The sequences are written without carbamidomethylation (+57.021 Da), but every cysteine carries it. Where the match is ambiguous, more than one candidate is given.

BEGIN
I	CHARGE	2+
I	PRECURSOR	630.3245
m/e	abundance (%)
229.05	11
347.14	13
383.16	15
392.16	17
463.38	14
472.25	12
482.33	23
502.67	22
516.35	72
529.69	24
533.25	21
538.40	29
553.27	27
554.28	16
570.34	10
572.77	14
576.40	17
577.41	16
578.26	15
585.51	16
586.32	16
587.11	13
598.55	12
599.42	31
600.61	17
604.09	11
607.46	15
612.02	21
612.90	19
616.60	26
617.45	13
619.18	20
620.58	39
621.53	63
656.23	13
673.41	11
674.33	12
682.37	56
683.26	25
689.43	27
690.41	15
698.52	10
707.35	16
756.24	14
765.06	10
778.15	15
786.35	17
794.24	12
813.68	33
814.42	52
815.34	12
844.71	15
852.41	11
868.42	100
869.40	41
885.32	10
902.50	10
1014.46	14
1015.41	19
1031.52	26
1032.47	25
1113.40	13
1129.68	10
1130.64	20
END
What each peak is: 383.16: y3; 482.33: y4; 553.27: y5; 682.37: y6; 868.42: y7; 1031.52: y8; 516.35: y8^2; 572.77: y9^2; 229.05: b2; 392.16: b3; 578.26: b4; 707.35: b5; 1014.46: b8; 621.53: prec-H2O^2; 683.26: y6 M+1; 869.40: y7 M+1
Best candidate: DLYWEAVHVK
Posterior probability: 99%
Modified residues: none
Elemental formula: C60H86N14O16
Matched intensity: 39%
Bonds covered: 8 of 9
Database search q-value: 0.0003
Protein: DUF6817 domain-containing protein (KP509_24G002700, A0A8T2RTP4)
Residues: 291-300
Species: Ceratopteris richardii
Observed mass: 1258.634 Da
Order not fixed by the main ion series: V9-K10

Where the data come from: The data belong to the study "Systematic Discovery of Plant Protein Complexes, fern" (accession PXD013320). The biological source of the sample is Ceratopteris richardii. Recorded for this sample: run type: fraction series; material: frond extract; extract: native extract, size exclusion chromatography. The digest was prepared with trypsin. Data acquired on Orbitrap Fusion. Expect fragment mass errors of up to 0.5 m/z.